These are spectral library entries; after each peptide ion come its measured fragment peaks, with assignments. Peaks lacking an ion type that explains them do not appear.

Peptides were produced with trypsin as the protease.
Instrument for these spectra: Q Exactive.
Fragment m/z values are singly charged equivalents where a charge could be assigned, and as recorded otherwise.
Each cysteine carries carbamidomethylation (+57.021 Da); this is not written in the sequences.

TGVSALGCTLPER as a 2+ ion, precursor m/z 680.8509
159.08 305 b2
175.12 191 y1
258.14 130 b3
345.17 189 b4
384.19 136 y3-NH3
401.21 217 y3
832.39 999 y7
945.48 320 y8
1016.51 134 y9
1103.53 342 y10
Match probability: 0.99